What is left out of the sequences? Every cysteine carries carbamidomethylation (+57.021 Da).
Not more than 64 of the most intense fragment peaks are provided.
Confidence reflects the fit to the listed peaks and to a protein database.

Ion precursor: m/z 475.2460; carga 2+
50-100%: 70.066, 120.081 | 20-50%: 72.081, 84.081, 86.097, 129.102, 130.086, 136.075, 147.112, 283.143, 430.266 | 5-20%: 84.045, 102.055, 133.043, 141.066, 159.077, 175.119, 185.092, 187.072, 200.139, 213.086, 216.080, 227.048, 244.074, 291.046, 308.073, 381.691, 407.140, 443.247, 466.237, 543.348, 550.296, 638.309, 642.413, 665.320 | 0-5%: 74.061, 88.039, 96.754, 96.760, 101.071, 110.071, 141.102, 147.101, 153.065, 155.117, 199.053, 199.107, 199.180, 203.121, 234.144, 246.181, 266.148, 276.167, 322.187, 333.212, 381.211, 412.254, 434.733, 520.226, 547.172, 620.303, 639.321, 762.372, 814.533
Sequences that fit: {"CM(+15.99)VIPSVK": "near certain"}
Calculated mass: 948.4773 Da
Share of listed intensity explained: 52%
Measured neutral mass: 948.477 Da
Matched peaks:
mz,ion
147.112,y1
246.181,y2
333.212,y3
430.266,y4
543.348,y5
642.413,y6
308.073,b2
407.140,b3
520.226,b4
129.102,y1-H2O
130.086,y1-NH3
412.254,y4-H2O
244.074,b2-CH4SO
133.043,a1
443.247,precursor-CH4SO^2
466.237,precursor-H2O^2
185.092,int PS
70.066,immonium P
72.081,immonium V
84.081,immonium K-NH3
86.097,immonium L/I

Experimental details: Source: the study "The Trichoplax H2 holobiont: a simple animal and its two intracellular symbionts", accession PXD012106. The biological material was derived from Trichoplax sp. H2. The sample: material: whole animals. Enzyme used for proteolysis: trypsin. Data were collected with HCD fragmentation on Q Exactive.